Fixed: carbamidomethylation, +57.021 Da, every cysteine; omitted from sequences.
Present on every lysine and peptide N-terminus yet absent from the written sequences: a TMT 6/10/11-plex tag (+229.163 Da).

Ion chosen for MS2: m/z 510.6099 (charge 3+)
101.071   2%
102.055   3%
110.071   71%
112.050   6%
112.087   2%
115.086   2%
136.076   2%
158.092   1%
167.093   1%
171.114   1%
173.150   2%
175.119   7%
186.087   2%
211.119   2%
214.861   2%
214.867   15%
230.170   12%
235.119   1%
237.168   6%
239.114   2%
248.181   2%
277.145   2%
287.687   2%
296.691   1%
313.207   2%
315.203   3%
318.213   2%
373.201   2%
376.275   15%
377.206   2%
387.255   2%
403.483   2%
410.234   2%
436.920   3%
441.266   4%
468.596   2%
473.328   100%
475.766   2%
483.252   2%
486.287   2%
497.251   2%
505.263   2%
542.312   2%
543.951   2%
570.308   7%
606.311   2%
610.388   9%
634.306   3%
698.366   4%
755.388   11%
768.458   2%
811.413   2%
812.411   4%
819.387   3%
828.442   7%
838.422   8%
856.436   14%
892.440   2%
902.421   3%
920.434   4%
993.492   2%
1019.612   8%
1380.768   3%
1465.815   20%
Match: M[Oxidation]QEQGTHPK 99%
Modifications: oxidation on M1
Formula: C59[13C]8H110N16[15N]2O20S
Precursor mass error: +0.3 ppm
Taxon: Homo sapiens
Ion assignments: 376.28: y1, 473.33: y2, 237.17: y2++, 610.39: y3, 768.46: y5, 377.21: b1, 505.26: b2, 634.31: b3, 819.39: b5, 920.43: b6, 441.27: b2-CH4SO, 570.31: b3-CH4SO, 698.37: b4-CH4SO, 755.39: b5-CH4SO, 856.44: b6-CH4SO, 902.42: b6-H2O, 993.49: b7-CH4SO, 606.31: a3, 892.44: a6, 158.09: int(QG-CO), 186.09: int(QG), 211.12: int(TH-CO), 235.12: int(HP), 239.11: int(TH), 101.07: imm(Q), 102.06: imm(E), 110.07: imm(H), 230.17: whole tag

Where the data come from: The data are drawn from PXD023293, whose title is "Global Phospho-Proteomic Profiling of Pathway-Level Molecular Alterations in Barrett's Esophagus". Species sampled: Homo sapiens. Conditions of this sample: material: esophageal biopsy; multiplexed: Barrett's esophagus, paired adjacent normal and non-Barrett's control biopsies. The peptides come from proteins digested with trypsin. Spectra were acquired on Q Exactive HF-X. Multiply charged fragments may be listed at their singly charged m/z, since the data were charge-deconvoluted.